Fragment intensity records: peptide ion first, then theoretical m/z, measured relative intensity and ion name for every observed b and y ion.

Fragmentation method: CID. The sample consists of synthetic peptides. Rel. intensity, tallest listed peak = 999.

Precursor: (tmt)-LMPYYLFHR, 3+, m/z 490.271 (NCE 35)
  156.593, 20 [y2++]
  175.119, 60 [y1+]
  230.127, 90 [y3++]
  286.669, 160 [y4++]
  312.178, 190 [y2+]
  343.254, 90 [b1+]
  368.200, 320 [y5++]
  449.732, 140 [y6++]
  459.246, 999 [y3+]
  474.295, 549 [b2+]
  498.259, 20 [y7++]
  563.779, 20 [y8++]
  571.348, 50 [b3+]
  572.330, 709 [y4+]
  647.846, 90 [b8++]
  734.411, 799 [b4+]
  735.394, 689 [y5+]
  897.474, 360 [b5+]
  898.457, 210 [y6+]
  1010.558, 50 [b6+]
  1157.627, 20 [b7+]

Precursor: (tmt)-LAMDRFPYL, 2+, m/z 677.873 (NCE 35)
  295.165, 70 [y2+]
  343.254, 210 [b1+]
  392.218, 190 [y3+]
  408.734, 659 [b5++]
  414.291, 210 [b2+]
  482.268, 220 [b6++]
  506.750, 10 [y8++]
  530.794, 180 [b7++]
  539.286, 170 [y4+]
  545.332, 170 [b3+]
  612.326, 519 [b8++]
  660.359, 999 [b4+]
  695.388, 829 [y5+]
  810.414, 80 [y6+]
  816.460, 160 [b5+]
  941.455, 200 [y7+]
  963.528, 70 [b6+]
  1012.492, 629 [y8+]
  1223.644, 20 [b8+]

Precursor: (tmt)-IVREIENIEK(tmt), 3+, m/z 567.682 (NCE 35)
  299.716, 182 [b3++]
  343.254, 227 [b1+]
  364.237, 227 [b4++]
  376.276, 908 [y1+]
  420.779, 91 [b5++]
  442.323, 182 [b2+]
  485.300, 726 [b6++]
  487.790, 182 [y6++]
  505.318, 999 [y2+]
  542.322, 908 [b7++]
  552.311, 409 [y7++]
  598.864, 318 [b8++]
  618.402, 363 [y3+]
  630.361, 91 [y8++]
  663.385, 681 [b9++]
  679.896, 590 [y9++]
  727.466, 91 [b4+]
  732.445, 636 [y4+]
  840.550, 45 [b5+]
  861.488, 136 [y5+]
  969.593, 91 [b6+]
  974.572, 91 [y6+]
  1083.636, 91 [b7+]
  1103.615, 45 [y7+]
  1325.763, 45 [b9+]

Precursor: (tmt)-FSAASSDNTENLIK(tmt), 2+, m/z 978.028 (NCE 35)
  376.276, 500 [y1+]
  377.239, 200 [b1+]
  464.271, 230 [b2+]
  489.360, 240 [y2+]
  535.308, 290 [b3+]
  602.444, 130 [y3+]
  606.345, 360 [b4+]
  675.359, 40 [y10++]
  693.377, 220 [b5+]
  716.487, 330 [y4+]
  780.409, 80 [b6+]
  845.529, 110 [y5+]
  895.436, 999 [b7+]
  946.577, 190 [y6+]
  1009.479, 130 [b8+]
  1060.620, 779 [y7+]
  1110.526, 80 [b9+]
  1175.647, 140 [y8+]
  1239.569, 250 [b10+]
  1262.679, 220 [y9+]
  1349.711, 340 [y10+]
  1353.612, 190 [b11+]
  1420.748, 240 [y11+]
  1466.696, 320 [b12+]
  1491.785, 120 [y12+]
  1578.817, 250 [y13+]
  1579.780, 629 [b13+]

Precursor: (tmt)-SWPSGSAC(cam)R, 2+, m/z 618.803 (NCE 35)
  175.119, 20 [y1+]
  317.202, 330 [b1+]
  319.140, 10 [y6++]
  335.150, 20 [y2+]
  406.187, 20 [y3+]
  460.706, 10 [y8++]
  493.219, 20 [y4+]
  503.282, 450 [b2+]
  550.240, 50 [y5+]
  600.334, 70 [b3+]
  637.272, 60 [y6+]
  687.366, 100 [b4+]
  734.325, 999 [y7+]
  744.388, 60 [b5+]
  831.420, 130 [b6+]
  902.457, 220 [b7+]
  920.404, 300 [y8+]
  1062.488, 150 [b8+]

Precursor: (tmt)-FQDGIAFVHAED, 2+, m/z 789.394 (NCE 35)
  377.239, 10 [b1+]
  471.183, 210 [y4+]
  505.297, 40 [b2+]
  570.252, 60 [y5+]
  601.278, 40 [y11++]
  620.324, 240 [b3+]
  622.835, 619 [b9++]
  658.353, 549 [b10++]
  677.346, 100 [b4+]
  717.320, 90 [y6+]
  722.875, 999 [b11++]
  861.467, 170 [b6+]
  958.463, 140 [y9+]
  1008.535, 300 [b7+]
  1107.604, 470 [b8+]
  1244.662, 20 [b9+]

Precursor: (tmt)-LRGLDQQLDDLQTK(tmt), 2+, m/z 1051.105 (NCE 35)
  376.276, 70 [y1+]
  477.323, 110 [y2+]
  499.355, 40 [b2+]
  605.382, 50 [y3+]
  634.862, 20 [b9++]
  669.461, 30 [b4+]
  692.375, 30 [b10++]
  718.466, 539 [y4+]
  748.917, 10 [b11++]
  784.488, 999 [b5+]
  812.946, 20 [b12++]
  833.493, 490 [y5+]
  863.470, 20 [b13++]
  879.981, 50 [y13++]
  912.546, 20 [b6+]
  948.520, 70 [y6+]
  1040.605, 10 [b7+]
  1061.604, 20 [y7+]
  1153.689, 40 [b8+]
  1189.663, 10 [y8+]
  1268.716, 460 [b9+]
  1317.721, 390 [y9+]
  1383.743, 509 [b10+]
  1432.748, 30 [y10+]
  1496.827, 40 [b11+]
  1602.854, 50 [y12+]
  1624.886, 60 [b12+]
  1725.933, 30 [b13+]

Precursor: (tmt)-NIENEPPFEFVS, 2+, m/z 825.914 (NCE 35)
  344.213, 266 [b1+]
  352.187, 200 [y3+]
  457.297, 266 [b2+]
  481.229, 200 [y4+]
  586.340, 799 [b3+]
  628.298, 67 [y5+]
  700.383, 932 [b4+]
  725.350, 866 [y6+]
  829.425, 999 [b5+]
  926.478, 133 [b6+]
  951.446, 200 [y8+]
  1065.489, 200 [y9+]
  1170.599, 533 [b8+]
  1194.531, 133 [y10+]
  1299.642, 866 [b9+]
  1446.710, 67 [b10+]

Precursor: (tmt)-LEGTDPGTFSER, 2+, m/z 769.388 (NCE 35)
  343.254, 30 [b1+]
  472.297, 50 [b2+]
  529.318, 10 [b3+]
  630.366, 20 [b4+]
  745.393, 979 [b5+]
  793.384, 999 [y7+]
  1066.480, 30 [y10+]
  1195.523, 20 [y11+]
  1363.658, 10 [b11+]

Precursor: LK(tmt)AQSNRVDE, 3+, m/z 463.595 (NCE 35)
  148.060, 90 [y1+]
  236.178, 40 [b2++]
  259.632, 10 [y4++]
  263.087, 260 [y2+]
  271.697, 60 [b3++]
  335.726, 370 [b4++]
  360.170, 30 [y6++]
  362.156, 60 [y3+]
  379.242, 70 [b5++]
  424.199, 250 [y7++]
  436.264, 110 [b6++]
  471.349, 659 [b2+]
  514.314, 230 [b7++]
  518.257, 70 [y4+]
  542.386, 260 [b3+]
  563.848, 809 [b8++]
  621.362, 999 [b9++]
  632.300, 210 [y5+]
  638.346, 110 [y9++]
  670.445, 10 [b4+]
  719.332, 839 [y6+]
  847.390, 50 [y7+]
  918.428, 10 [y8+]